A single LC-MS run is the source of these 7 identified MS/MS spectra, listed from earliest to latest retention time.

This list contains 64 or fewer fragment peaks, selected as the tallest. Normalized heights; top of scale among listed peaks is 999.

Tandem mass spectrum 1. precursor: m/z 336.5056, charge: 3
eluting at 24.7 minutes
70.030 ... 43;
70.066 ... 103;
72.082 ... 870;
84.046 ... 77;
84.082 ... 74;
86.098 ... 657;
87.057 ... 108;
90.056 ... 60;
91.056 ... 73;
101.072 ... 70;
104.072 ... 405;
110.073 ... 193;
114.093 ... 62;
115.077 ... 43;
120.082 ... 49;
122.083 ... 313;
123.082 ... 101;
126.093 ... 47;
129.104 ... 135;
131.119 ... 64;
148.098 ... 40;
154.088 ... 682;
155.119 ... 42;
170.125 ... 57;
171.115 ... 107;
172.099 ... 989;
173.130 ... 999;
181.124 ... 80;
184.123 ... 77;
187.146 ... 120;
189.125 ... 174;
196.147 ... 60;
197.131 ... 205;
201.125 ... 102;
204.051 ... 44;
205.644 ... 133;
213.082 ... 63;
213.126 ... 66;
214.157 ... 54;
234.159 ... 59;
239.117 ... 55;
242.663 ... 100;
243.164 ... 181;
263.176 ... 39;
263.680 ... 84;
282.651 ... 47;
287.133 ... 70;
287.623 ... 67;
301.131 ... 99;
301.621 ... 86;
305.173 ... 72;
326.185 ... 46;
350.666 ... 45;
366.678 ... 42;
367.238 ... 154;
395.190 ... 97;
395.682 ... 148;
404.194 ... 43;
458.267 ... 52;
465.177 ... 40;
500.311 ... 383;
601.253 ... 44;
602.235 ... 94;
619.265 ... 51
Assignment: SLQDHTHVA
Reliability: 99%
PTMs: none; Elemental formula: C42H66N14O15; Error: +11.7 ppm; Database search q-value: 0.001; Precursor neutral mass: 1006.495 Da
Peak identities: 72.082 is V immonium, 84.046 is Q-NH3 immonium, 86.098 is L/I immonium, 90.056 is y1, 101.072 is Q immonium, 110.073 is H immonium, 171.115 is y2-H2O, 173.130 is a2, 189.125 is y2, 201.125 is b2, 282.651 is y5++, 326.185 is y3, 395.190 is y7-H2O++, 395.682 is y7-NH3++, 404.194 is y7++

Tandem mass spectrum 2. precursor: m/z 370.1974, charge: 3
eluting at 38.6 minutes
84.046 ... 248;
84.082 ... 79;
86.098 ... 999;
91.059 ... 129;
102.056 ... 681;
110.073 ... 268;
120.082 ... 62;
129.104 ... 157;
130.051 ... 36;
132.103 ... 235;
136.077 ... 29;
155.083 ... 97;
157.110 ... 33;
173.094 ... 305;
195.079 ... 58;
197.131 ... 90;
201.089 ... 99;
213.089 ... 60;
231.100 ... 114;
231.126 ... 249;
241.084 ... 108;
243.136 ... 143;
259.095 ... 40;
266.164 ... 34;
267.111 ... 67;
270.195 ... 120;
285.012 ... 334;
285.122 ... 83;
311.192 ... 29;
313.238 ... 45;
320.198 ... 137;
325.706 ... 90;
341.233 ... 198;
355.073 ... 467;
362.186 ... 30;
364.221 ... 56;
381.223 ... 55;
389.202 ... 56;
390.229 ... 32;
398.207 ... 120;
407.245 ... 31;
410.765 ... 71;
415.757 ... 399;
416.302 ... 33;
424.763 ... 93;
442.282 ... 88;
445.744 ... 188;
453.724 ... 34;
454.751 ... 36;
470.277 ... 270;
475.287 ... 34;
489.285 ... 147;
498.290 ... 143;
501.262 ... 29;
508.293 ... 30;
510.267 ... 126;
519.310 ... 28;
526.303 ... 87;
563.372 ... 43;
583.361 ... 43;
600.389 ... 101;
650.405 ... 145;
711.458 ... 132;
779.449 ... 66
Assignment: AEEESFRKL
Reliability: 99%
PTMs: none; Elemental formula: C48H77N13O17; Error: +12.9 ppm; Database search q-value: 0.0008; Precursor neutral mass: 1107.570 Da
Peak identities: 84.046 is E-H2O immonium, 84.082 is K-NH3 immonium, 86.098 is L/I immonium, 102.056 is E immonium, 120.082 is F immonium, 132.103 is y1, 173.094 is a2, 201.089 is b2, 325.706 is y5++, 381.223 is y6-H2O++, 390.229 is y6++, 416.302 is y3, 445.744 is y7-H2O++, 454.751 is y7++, 510.267 is y8-H2O++, 519.310 is internal-SFRK, 563.372 is y4, 650.405 is y5, 779.449 is y6
Apparently also in the isolation window: RLAELKHEL/3 at m/z 370.23, with 270.195 is b2, 341.233 is b3, 398.207 is y3, 470.277 is b4, 526.303 is y4, 583.361 is b5, 711.458 is b6

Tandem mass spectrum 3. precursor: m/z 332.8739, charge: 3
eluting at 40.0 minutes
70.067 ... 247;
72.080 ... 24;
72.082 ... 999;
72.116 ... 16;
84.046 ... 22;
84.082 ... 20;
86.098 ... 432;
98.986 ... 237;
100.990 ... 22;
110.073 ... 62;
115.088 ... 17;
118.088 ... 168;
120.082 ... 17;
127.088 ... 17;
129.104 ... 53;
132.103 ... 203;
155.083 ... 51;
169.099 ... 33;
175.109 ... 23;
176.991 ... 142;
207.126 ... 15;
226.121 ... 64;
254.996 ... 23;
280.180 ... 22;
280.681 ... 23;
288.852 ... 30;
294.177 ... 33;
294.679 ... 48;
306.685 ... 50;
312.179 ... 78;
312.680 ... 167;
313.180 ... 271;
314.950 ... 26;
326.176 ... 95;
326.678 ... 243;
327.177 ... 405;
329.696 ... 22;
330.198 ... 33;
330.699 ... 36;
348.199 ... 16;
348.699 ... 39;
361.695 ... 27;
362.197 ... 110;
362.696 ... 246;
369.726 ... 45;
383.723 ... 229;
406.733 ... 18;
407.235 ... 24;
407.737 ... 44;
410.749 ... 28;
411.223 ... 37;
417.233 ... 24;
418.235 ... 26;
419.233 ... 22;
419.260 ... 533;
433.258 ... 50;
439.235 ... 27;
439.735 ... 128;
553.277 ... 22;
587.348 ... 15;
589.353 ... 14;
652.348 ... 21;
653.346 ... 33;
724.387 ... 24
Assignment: REAVRPGVL
Reliability: 90%
PTMs: none; Elemental formula: C43H77N15O12; Error: +12.3 ppm; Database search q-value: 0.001; Precursor neutral mass: 995.600 Da
Peak identities: 70.067 is P immonium, 72.080 is V immonium, 84.046 is E-H2O immonium, 86.098 is L/I immonium, 132.103 is y1, 306.685 is b5++, 383.723 is b7++, 433.258 is b8++, 439.235 is b4-NH3

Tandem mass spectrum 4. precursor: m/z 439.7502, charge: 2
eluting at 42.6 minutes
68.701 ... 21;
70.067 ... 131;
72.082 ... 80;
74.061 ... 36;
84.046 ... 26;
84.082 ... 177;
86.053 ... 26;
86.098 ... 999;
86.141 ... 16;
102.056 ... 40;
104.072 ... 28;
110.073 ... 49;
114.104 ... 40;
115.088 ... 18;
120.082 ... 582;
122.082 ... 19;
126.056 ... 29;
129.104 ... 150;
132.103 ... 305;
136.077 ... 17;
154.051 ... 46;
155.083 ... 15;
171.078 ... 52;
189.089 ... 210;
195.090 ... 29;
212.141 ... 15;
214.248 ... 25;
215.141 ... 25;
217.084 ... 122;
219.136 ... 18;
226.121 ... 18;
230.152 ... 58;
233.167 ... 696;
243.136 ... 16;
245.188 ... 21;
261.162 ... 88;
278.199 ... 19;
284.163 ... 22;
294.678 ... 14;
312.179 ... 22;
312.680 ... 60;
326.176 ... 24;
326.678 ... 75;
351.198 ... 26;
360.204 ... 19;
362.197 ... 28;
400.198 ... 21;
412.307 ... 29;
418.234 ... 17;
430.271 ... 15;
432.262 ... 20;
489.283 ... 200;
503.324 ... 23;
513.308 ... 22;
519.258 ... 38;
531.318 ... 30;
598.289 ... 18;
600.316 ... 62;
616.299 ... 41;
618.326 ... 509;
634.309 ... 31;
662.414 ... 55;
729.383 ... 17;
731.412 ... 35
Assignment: SETKSTLL
Reliability: 90%
PTMs: none; Elemental formula: C37H67N9O15; Error: +11.6 ppm; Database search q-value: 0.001; Precursor neutral mass: 877.486 Da
Peak identities: 74.061 is T immonium, 84.046 is E-H2O immonium, 84.082 is K-NH3 immonium, 86.098 is L/I immonium, 102.056 is E immonium, 132.103 is y1, 189.089 is a2, 217.084 is b2, 245.188 is y2, 418.234 is internal-TKST, 430.271 is internal-KSTL, 616.299 is b6-H2O, 634.309 is b6, 662.414 is y6, 729.383 is b7-H2O

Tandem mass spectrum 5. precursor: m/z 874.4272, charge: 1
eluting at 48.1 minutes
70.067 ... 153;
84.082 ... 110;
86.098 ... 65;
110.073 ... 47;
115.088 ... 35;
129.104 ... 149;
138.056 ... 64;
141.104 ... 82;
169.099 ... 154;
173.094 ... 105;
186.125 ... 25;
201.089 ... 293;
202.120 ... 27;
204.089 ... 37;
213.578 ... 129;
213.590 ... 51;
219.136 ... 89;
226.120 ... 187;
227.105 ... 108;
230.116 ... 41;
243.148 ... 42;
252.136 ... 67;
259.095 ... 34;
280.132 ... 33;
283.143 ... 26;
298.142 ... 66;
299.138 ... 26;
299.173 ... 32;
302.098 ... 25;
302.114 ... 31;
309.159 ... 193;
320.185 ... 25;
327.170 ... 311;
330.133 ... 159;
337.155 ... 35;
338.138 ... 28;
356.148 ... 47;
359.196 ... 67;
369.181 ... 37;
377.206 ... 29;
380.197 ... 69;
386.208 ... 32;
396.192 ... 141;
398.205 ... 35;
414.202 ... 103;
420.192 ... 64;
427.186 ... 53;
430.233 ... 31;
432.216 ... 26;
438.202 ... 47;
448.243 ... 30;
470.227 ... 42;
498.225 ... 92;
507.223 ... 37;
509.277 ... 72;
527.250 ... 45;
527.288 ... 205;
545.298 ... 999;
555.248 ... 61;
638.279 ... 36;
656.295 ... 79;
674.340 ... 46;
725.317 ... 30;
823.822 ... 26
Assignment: AEEPAGTSL
Reliability: 99%
PTMs: none; Elemental formula: C36H59N9O16; Error: +13.7 ppm; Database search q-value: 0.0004; Precursor neutral mass: 873.420 Da
Peak identities: 70.067 is P immonium, 86.098 is L/I immonium, 141.104 is internal-PA-CO, 169.099 is internal-PA, 173.094 is a2, 201.089 is b2, 219.136 is y2, 226.120 is internal-PAG, 227.105 is internal-EP, 230.116 is internal-AGT, 259.095 is internal-EE, 280.132 is internal-EPA-H2O, 298.142 is internal-EPA, 320.185 is y3, 327.170 is internal-PAGT, 330.133 is b3, 338.138 is internal-EEP-H2O, 356.148 is internal-EEP, 359.196 is y4-H2O, 377.206 is y4, 414.202 is internal-PAGTS, 427.186 is b4, 430.233 is y5-H2O, 448.243 is y5, 470.227 is a5, 498.225 is b5, 527.250 is a6, 527.288 is y6-H2O, 545.298 is y6, 555.248 is b6, 638.279 is b7-H2O, 656.295 is b7, 674.340 is y7, 725.317 is b8-H2O

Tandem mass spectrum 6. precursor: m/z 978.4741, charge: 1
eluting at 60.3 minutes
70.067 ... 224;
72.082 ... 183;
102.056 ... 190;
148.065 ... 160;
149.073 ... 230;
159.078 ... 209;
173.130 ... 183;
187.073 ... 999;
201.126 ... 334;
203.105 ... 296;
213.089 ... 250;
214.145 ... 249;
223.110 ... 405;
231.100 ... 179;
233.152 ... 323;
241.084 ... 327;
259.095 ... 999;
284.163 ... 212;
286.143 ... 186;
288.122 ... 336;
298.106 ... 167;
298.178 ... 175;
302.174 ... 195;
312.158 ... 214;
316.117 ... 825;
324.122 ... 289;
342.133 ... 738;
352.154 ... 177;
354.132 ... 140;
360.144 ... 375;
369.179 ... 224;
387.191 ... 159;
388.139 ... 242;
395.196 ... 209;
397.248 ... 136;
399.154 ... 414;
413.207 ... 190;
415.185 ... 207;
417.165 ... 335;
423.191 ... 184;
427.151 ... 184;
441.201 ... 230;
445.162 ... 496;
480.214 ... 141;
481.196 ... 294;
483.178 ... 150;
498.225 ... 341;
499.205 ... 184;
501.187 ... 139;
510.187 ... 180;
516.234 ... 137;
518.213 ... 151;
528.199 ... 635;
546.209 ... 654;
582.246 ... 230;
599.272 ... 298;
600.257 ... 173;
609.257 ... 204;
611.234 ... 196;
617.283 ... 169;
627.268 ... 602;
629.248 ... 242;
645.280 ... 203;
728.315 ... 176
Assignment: GEEETVTTL
Reliability: 99%
PTMs: none; Elemental formula: C40H67N9O19; Error: +11.8 ppm; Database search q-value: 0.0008; Precursor neutral mass: 977.467 Da
Peak identities: 72.082 is V immonium, 102.056 is E immonium, 159.078 is a2, 187.073 is b2, 233.152 is y2, 284.163 is internal-TVT-H2O, 288.122 is a3, 302.174 is internal-TVT, 316.117 is b3, 342.133 is internal-EET-H2O, 360.144 is internal-EET, 388.139 is internal-EEE, 417.165 is a4, 427.151 is b4-H2O, 445.162 is b4, 518.213 is a5, 528.199 is b5-H2O, 546.209 is b5, 617.283 is a6, 627.268 is b6-H2O, 645.280 is b6, 728.315 is b7-H2O

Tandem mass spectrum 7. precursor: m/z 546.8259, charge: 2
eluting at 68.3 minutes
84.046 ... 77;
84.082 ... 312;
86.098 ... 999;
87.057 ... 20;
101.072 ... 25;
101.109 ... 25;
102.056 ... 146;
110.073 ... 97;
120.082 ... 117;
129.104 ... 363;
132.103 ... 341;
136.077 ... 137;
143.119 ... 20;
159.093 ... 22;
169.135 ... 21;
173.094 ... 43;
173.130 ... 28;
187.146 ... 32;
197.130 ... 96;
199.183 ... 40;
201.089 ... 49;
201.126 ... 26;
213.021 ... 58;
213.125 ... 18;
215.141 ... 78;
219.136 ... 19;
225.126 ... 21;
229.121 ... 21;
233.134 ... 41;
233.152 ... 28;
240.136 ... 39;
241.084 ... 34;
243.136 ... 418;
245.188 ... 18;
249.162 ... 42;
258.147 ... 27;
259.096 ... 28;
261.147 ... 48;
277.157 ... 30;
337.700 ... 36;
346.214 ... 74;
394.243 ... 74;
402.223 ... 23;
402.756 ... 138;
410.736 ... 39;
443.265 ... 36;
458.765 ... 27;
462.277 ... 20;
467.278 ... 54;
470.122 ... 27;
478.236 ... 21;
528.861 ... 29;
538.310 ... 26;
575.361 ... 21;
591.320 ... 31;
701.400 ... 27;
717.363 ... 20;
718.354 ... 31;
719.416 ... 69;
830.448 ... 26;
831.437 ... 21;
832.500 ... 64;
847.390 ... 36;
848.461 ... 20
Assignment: KEGKYIIEL
Reliability: 99%
PTMs: none; Elemental formula: C51H85N11O15; Error: +13.3 ppm; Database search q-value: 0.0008; Precursor neutral mass: 1091.637 Da
Peak identities: 84.046 is E-H2O immonium, 84.082 is K-NH3 immonium, 86.098 is L/I immonium, 101.109 is a1, 102.056 is E immonium, 132.103 is y1, 136.077 is Y immonium, 240.136 is b2-H2O, 243.136 is y2-H2O, 249.162 is internal-YI-CO, 258.147 is b2, 261.147 is y2, 277.157 is internal-YI, 443.265 is b4, 462.277 is internal-GKYI, 478.236 is internal-EGKY, 538.310 is precursor-NH3++, 701.400 is b6-H2O, 719.416 is b6, 832.500 is b7

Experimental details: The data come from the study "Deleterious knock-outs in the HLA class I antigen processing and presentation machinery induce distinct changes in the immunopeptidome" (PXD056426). Sample from Homo sapiens. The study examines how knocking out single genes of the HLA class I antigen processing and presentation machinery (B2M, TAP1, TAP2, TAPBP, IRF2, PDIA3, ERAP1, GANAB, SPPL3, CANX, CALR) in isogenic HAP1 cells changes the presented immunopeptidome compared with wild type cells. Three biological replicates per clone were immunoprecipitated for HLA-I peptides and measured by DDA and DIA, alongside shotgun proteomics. Sample details: strain: HAP1; material: cultured cells; extract: HLA class I immunopeptides (W6/32 immunoprecipitation). Digestion protocol: none (no protease). Instrument = Q Exactive HF; fragmentation = HCD.